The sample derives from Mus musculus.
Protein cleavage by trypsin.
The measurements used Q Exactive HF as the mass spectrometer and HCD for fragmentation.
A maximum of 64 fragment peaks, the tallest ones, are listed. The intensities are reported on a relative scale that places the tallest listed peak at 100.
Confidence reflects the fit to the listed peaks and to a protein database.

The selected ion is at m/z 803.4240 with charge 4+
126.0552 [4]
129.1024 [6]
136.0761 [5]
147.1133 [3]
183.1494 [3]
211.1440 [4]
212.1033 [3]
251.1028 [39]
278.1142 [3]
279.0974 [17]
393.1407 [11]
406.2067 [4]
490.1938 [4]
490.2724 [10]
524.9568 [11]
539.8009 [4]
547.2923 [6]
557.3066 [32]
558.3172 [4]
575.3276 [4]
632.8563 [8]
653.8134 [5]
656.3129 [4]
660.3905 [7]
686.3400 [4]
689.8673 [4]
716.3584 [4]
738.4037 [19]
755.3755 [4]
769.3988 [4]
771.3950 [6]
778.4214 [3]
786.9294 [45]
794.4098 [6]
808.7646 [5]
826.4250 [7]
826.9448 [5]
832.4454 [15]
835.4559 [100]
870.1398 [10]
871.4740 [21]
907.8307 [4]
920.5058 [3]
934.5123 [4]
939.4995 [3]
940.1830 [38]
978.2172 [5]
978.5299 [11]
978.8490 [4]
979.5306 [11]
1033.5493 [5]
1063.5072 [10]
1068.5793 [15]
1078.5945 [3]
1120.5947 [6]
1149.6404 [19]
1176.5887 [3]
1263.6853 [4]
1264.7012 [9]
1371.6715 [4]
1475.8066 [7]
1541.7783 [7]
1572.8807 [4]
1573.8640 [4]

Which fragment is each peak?
129.1024 y1-H2O | 136.0761 Y immonium | 147.1133 y1 | 183.1494 internal PL-CO | 211.1440 internal PL | 212.1033 internal NP | 251.1028 a2 | 278.1142 internal YN | 279.0974 b2 | 393.1407 b3 | 406.2067 internal PPPN | 490.1938 b4 | 524.9568 y15^3 | 557.3066 y16^3 | 575.3276 y11-H2O^2 | 632.8563 y12^2 | 686.3400 b12^2 | 689.8673 y13^2 | 716.3584 b6 | 738.4037 y14^2 | 769.3988 b7-H2O | 771.3950 b14^2 | 778.4214 y15-NH3^2 | 786.9294 y15^2 | 808.7646 y23^3 | 826.9448 y16-NH3^2 | 832.4454 y24^3 | 835.4559 y16^2 | 870.1398 y25^3 | 907.8307 y26^3 | 920.5058 y18^2 | 940.1830 y27^3 | 1033.5493 y20-NH3^2 | 1068.5793 y10 | 1149.6404 y11-H2O | 1264.7012 y12 | 1371.6715 b12 | 1475.8066 y14 | 1541.7783 b14

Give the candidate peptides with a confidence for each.
DYNPLLARQGQDVAPPPNPVPQRTSPTGPK 99%

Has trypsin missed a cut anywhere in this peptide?
The count is 2, after R8 and R23.

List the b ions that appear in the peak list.
b2, b3, b4, b6, b12 and b14.